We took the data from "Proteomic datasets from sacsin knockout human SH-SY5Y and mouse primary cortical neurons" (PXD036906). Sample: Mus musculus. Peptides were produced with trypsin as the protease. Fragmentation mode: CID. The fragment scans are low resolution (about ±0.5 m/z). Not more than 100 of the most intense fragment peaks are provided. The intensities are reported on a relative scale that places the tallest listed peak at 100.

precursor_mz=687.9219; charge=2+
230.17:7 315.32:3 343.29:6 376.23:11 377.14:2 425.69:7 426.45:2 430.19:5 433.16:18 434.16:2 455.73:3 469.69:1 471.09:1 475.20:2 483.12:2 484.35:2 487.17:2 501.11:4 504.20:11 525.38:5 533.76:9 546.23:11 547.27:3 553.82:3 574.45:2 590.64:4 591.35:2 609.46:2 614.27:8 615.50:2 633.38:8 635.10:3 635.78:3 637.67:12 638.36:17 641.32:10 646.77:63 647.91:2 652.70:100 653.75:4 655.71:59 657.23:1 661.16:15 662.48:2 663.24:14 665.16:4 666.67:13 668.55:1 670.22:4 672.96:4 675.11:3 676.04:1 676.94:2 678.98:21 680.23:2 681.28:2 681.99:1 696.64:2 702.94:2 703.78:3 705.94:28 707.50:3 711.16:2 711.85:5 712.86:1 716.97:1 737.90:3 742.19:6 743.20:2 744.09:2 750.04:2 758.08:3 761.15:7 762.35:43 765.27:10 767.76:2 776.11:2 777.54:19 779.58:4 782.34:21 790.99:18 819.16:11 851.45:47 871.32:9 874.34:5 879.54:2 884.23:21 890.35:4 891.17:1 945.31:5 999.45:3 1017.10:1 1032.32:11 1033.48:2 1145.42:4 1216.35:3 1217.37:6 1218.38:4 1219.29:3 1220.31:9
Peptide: (tmt)-LSALQEQK(tmt) (0.90)
Modified residues: a TMT 6/10/11-plex tag on the N-terminus and a TMT 6/10/11-plex tag on K8
Formula: C55[13C]8H109N13[15N]2O18
Matched intensity: 13%
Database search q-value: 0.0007
Species: Mus musculus
Neutral mass: 1373.829 Da
Stretches of unproven order: none
Ion assignments: 343.29 = b1; 376.23 = y1; 377.14 = y1 M+1; 430.19 = b2; 501.11 = b3; 504.20 = y2; 614.27 = b4; 633.38 = y3; 678.98 = parent-H2O++; 871.32 = b6; 874.34 = y5; 945.31 = y6; 999.45 = b7; 1032.32 = y7; 1033.48 = y7 M+1